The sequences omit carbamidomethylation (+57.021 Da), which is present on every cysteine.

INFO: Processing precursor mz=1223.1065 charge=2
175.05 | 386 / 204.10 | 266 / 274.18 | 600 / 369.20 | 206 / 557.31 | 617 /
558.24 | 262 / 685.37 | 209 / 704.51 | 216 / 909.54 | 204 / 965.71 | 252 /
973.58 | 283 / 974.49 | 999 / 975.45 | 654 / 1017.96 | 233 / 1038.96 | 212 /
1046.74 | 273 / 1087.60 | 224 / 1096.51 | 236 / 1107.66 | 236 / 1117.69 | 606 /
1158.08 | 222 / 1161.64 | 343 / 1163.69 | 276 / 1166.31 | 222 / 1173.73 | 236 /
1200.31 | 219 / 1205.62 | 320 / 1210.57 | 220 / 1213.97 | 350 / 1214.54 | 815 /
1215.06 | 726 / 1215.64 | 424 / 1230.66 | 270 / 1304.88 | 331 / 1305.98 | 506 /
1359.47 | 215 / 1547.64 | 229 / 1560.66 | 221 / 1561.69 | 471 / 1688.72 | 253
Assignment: VLSSIEQKSNEE(me)GSEEKGPEVR (75%); or VLSSIEQKSNEEGSE(me)EKGPEVR (5%); or VLSSIEQKSNEEGSEE(me)KGPEVR (5%); or something else (15%)
Peak identities, assuming the first: y(1) = 175.05, y(2) = 274.18, b(4)-H2O = 369.20, y(5) = 557.31, y(5) iso1 = 558.24, y(6) = 685.37, y(17)++ or b(18)++ = 973.58, y(10) = 1087.60, y(21)++ = 1173.73, p-H2O++ = 1214.54, p-NH3++ = 1215.06, y(11) = 1230.66, y(12) = 1359.47, y(14) = 1560.66, y(15) = 1688.72

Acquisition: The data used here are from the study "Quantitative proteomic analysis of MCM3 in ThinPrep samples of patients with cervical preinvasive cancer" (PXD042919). The sample was taken from Homo sapiens. Recorded for this sample: material: cervical cytology cells (ThinPrep liquid-based sample); method: Orbitrap Fusion, DDA. Proteolysis was carried out with trypsin. Fragments were measured at unit resolution, so match them within 0.5 m/z.